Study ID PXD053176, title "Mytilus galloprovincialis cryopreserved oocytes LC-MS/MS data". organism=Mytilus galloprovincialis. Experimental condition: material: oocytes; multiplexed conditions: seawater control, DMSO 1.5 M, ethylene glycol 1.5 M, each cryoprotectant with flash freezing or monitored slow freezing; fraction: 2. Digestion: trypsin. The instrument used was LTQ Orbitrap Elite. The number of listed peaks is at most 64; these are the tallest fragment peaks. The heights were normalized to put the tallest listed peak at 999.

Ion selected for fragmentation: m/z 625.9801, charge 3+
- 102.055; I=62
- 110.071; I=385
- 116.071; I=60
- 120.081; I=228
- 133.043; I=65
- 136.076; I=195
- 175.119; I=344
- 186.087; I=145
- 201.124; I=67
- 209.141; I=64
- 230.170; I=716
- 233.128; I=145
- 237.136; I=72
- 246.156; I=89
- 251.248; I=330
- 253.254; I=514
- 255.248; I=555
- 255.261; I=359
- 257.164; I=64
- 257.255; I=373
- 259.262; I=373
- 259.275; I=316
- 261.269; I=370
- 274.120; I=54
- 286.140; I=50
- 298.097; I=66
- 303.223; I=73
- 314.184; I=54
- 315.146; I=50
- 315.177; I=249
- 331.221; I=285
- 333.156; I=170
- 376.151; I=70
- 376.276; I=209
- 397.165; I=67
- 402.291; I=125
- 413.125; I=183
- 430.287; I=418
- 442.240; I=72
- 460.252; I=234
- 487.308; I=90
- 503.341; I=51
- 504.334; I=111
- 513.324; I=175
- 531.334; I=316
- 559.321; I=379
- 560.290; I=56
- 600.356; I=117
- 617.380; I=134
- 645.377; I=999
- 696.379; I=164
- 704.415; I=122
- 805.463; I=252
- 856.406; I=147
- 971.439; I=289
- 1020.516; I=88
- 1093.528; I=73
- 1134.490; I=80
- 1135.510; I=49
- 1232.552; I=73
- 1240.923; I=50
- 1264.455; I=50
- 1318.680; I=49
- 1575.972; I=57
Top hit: (tmt)-TVTNPYDC(cam)HVEGVR 99%
PTMs: a TMT 6/10/11-plex tag on the N-terminus and carbamidomethylation on C8
Formula: C77[13C]4H127N22[15N]O26S
Calculated monoisotopic mass: 1874.9148 Da
Error: +2.0 ppm
Bonds covered: 11 of 13
Source protein: DNA polymerase delta subunit 2 (MGAL_10B021294, A0A8B6C0H5)
Residues the ladder does not order: E11-V13
Identified fragments:
- 102.055; I=62 "Imm-E"
- 110.071; I=385 "Imm-H"
- 116.071; I=60 "?"
- 120.081; I=228 "?"
- 133.043; I=65 "Imm-C(cam)"
- 136.076; I=195 "Imm-Y"
- 175.119; I=344 "y1"
- 186.087; I=145 "?"
- 201.124; I=67 "internal VT"
- 209.141; I=64 "internal HV-28"
- 230.170; I=716 "tag ion"
- 233.128; I=145 "?"
- 237.136; I=72 "internal HV"
- 246.156; I=89 "?"
- 251.248; I=330 "?"
- 253.254; I=514 "?"
- 255.248; I=555 "?"
- 255.261; I=359 "?"
- 257.164; I=64 "y2-17"
- 257.255; I=373 "?"
- 259.262; I=373 "?"
- 259.275; I=316 "?"
- 261.269; I=370 "?"
- 274.120; I=54 "?"
- 286.140; I=50 "internal VEG"
- 298.097; I=66 "internal C(cam)H"
- 303.223; I=73 "a1"
- 314.184; I=54 "y3-17"
- 315.146; I=50 "?"
- 315.177; I=249 "?"
- 331.221; I=285 "b1"
- 333.156; I=170 "?"
- 376.151; I=70 "internal PYD"
- 376.276; I=209 "?"
- 397.165; I=67 "internal C(cam)HV"
- 402.291; I=125 "a2"
- 413.125; I=183 "internal DC(cam)H"
- 430.287; I=418 "b2"
- 442.240; I=72 "y4-18"
- 460.252; I=234 "y4"
- 487.308; I=90 "?"
- 503.341; I=51 "a3"
- 504.334; I=111 "?"
- 513.324; I=175 "b3-18"
- 531.334; I=316 "b3"
- 559.321; I=379 "y5"
- 560.290; I=56 "?"
- 600.356; I=117 "?"
- 617.380; I=134 "a4"
- 645.377; I=999 "b4"
- 696.379; I=164 "y6"
- 704.415; I=122 "?"
- 805.463; I=252 "?"
- 856.406; I=147 "y7"
- 971.439; I=289 "y8"
- 1020.516; I=88 "b7"
- 1093.528; I=73 "?"
- 1134.490; I=80 "y9"
- 1135.510; I=49 "?"
- 1232.552; I=73 "?"
- 1240.923; I=50 "?"
- 1264.455; I=50 "?"
- 1318.680; I=49 "?"
- 1575.972; I=57 "?"